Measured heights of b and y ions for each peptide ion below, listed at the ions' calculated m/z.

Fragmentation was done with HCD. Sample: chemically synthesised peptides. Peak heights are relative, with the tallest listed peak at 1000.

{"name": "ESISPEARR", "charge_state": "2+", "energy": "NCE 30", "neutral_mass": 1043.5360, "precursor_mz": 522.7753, "peakList": [[175.119, 620, "y1"], [217.082, 190, "b2"], [314.680, 320, "y5++"], [330.166, 110, "b3"], [358.196, 260, "y6++"], [402.257, 210, "y3"], [414.738, 200, "y7++"], [417.198, 140, "b4"], [458.254, 1000, "y8++"], [628.353, 340, "y5"], [715.385, 250, "y6"], [870.432, 250, "b8"]]}

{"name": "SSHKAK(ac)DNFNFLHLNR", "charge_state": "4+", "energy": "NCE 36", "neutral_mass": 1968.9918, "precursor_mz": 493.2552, "peakList": [[175.071, 80, "b2"], [175.119, 220, "y1"], [270.156, 290, "y4++"], [289.162, 180, "y2"], [312.130, 80, "b3"], [326.698, 110, "y5++"], [398.701, 40, "b7++"], [400.232, 80, "y6++"], [402.246, 500, "y3"], [440.225, 90, "b4"], [455.723, 100, "b8++"], [457.254, 40, "y7++"], [529.257, 40, "b9++"], [530.788, 30, "y8++"], [539.305, 1000, "y4"], [586.278, 130, "b10++"], [599.317, 40, "y14+++"], [652.389, 410, "y5"], [681.368, 30, "b6"], [796.395, 50, "b7"], [799.457, 170, "y6"], [913.500, 100, "y7"], [1060.569, 30, "y8"]]}

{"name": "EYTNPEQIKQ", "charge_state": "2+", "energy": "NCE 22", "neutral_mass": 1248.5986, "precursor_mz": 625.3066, "peakList": [[147.076, 220, "y1"], [275.171, 540, "y2"], [293.113, 160, "b2"], [371.708, 70, "y6++"], [388.255, 150, "y3"], [394.161, 70, "b3"], [428.730, 60, "y7++"], [479.254, 130, "y8++"], [508.204, 100, "b4"], [516.314, 80, "y4"], [560.785, 40, "y9++"], [645.357, 50, "y5"], [734.299, 30, "b6"], [742.409, 1000, "y6"], [856.452, 250, "y7"], [862.358, 40, "b7"], [957.500, 420, "y8"], [975.442, 220, "b8"], [1103.537, 40, "b9"]]}

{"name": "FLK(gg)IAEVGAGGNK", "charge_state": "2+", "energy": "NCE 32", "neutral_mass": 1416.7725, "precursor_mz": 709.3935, "peakList": [[147.113, 50, "y1"], [261.156, 160, "y2"], [318.177, 50, "y3"], [375.199, 200, "y4"], [503.298, 450, "b3"], [522.298, 40, "b9++"], [550.809, 50, "b10++"], [579.319, 220, "b11++"], [602.326, 270, "y7"], [635.859, 70, "y12++"], [687.419, 40, "b5"], [731.368, 300, "y8"], [802.405, 1000, "y9"], [816.461, 20, "b6"], [915.489, 850, "y10"], [1043.588, 30, "b9"], [1100.610, 10, "b10"], [1157.631, 280, "b11"]]}

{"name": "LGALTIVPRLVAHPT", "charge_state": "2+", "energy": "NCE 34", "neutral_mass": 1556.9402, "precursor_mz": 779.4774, "peakList": [[171.113, 180, "b2"], [217.118, 1000, "y2"], [242.150, 360, "b3"], [354.177, 50, "y3"], [355.234, 30, "b4"], [425.214, 20, "y4"], [456.282, 60, "b5"], [569.366, 20, "b6"], [602.364, 20, "y11++"], [658.906, 10, "y12++"], [668.434, 10, "b7"], [671.422, 50, "b13++"], [722.935, 20, "y14++"], [890.521, 200, "y8"], [921.588, 20, "b9"], [989.589, 150, "y9"], [1034.672, 30, "b10"], [1102.673, 140, "y10"], [1133.740, 40, "b11"], [1203.721, 200, "y11"], [1204.778, 340, "b12"], [1316.805, 20, "y12"], [1341.837, 350, "b13"], [1444.863, 10, "y14"]]}

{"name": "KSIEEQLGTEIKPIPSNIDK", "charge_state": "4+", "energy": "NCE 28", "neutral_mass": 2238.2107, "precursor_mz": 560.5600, "peakList": [[147.113, 80, "y1"], [216.134, 20, "b2"], [262.140, 70, "y2"], [294.155, 30, "b5++"], [329.218, 80, "b3"], [337.179, 280, "y6++"], [358.185, 150, "b6++"], [375.224, 20, "y3"], [414.727, 40, "b7++"], [442.248, 20, "y8++"], [443.237, 20, "b8++"], [452.257, 20, "y12+++"], [458.261, 150, "b4"], [471.265, 10, "y13+++"], [489.267, 40, "y4"], [493.761, 20, "b9++"], [506.295, 60, "y9++"], [555.314, 10, "b15+++"], [558.283, 10, "b10++"], [562.837, 80, "y10++"], [576.299, 90, "y5"], [587.304, 250, "b5"], [627.359, 110, "y11++"], [673.352, 440, "y6"], [675.369, 20, "y18+++"], [677.882, 250, "y12++"], [678.872, 50, "b12++"], [706.393, 1000, "y13++"], [715.362, 630, "b6"], [727.398, 40, "b13++"], [762.935, 260, "y14++"], [783.940, 40, "b14++"], [786.436, 10, "y7"], [828.446, 70, "b7"], [883.488, 270, "y8"], [885.468, 40, "b8"], [1011.583, 30, "y9"], [1124.667, 10, "y10"], [1228.642, 10, "b11"]]}

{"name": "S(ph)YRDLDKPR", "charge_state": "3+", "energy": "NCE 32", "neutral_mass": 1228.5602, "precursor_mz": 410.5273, "peakList": [[136.589, 40, "y2++"], [175.119, 240, "y1"], [200.637, 80, "y3++"], [258.150, 60, "y4++"], [272.172, 1000, "y2"], [314.692, 150, "y5++"], [372.206, 160, "y6++"], [400.267, 350, "y3"], [450.257, 80, "y7++"], [515.294, 340, "y4"], [531.788, 60, "y8++"], [602.197, 20, "b4"], [743.405, 10, "y6"]]}